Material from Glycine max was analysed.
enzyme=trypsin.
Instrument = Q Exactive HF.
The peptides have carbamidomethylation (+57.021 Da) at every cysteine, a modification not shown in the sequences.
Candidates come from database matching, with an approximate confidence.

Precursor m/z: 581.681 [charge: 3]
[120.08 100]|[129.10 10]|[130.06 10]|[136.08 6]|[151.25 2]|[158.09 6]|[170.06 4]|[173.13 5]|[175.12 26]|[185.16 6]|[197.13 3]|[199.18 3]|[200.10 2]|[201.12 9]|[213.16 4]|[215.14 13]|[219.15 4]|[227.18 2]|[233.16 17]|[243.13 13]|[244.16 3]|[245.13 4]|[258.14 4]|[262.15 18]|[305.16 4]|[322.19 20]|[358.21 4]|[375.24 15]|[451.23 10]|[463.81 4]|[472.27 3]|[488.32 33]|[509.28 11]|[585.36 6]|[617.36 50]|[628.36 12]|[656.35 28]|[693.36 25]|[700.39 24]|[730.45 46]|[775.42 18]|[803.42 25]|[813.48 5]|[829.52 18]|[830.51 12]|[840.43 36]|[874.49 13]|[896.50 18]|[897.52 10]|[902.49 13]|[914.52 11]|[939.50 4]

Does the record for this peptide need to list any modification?
No modifications to list.

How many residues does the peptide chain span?
It has 15 residues.

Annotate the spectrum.
175.12 -> y1 +R; 262.15 -> y2 +S; 375.24 -> y3 +L; 488.32 -> y4 +I; 617.36 -> y5 +E; 730.45 -> y6 +I; 829.52 -> y7 +V; 258.14 -> b2 +KE; 472.27 -> b4 +TL; 585.36 -> b5 +I; 700.39 -> b6 +D; 813.48 -> b7 +L; 914.52 -> b8 +T; 628.36 -> b11^2 +VIE; 158.09 -> y1-NH3; 245.13 -> y2-NH3; 358.21 -> y3-NH3; 896.50 -> b8-H2O; 173.13 -> internal TV-CO; 185.16 -> internal VI-CO; 197.13 -> internal TL-H2O; 199.18 -> internal LI-CO; 201.12 -> internal TV; 213.16 -> internal VI; 215.14 -> internal TL; 227.18 -> internal LI; 243.13 -> internal IE

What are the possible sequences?
KETLIDLTVIEILSR 99%

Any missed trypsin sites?
1 found, after K1.

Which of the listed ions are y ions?
y1, y2, y3, y4, y5, y6 and y7.

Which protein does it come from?
Linoleate 9S-lipoxygenase-4 (LOX1.5, P38417), residues 756 to 770 (shared; other genes: 4).